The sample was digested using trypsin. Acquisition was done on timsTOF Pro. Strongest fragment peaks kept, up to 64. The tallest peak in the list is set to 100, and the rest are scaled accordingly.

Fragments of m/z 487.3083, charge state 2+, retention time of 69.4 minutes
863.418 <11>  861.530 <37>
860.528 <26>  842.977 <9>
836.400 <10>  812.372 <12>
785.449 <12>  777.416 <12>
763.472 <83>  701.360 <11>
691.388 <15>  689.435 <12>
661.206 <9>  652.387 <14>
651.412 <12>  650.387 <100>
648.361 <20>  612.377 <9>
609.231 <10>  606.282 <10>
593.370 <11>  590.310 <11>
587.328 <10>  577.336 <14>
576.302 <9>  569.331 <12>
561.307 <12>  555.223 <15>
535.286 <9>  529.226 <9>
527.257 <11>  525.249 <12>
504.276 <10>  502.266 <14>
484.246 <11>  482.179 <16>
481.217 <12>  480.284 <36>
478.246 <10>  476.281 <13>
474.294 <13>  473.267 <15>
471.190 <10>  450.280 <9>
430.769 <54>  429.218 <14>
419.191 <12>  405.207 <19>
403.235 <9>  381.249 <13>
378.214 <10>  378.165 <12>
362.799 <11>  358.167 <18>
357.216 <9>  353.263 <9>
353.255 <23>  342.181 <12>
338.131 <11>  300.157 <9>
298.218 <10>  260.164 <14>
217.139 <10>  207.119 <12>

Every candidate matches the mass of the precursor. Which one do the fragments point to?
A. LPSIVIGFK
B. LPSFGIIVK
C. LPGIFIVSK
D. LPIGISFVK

D, sequence LPIGISFVK. Tally of matched b and y ions: 3 for A, 4 for B, 5 for C and 7 for D.

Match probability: 0.99
Fragment ions: 650.387 [y6], 763.472 [y7], 430.769 [y8++], 480.284 [y4], 860.528 [y8], 353.255 [a4], 381.249 [b4], 593.370 [y5]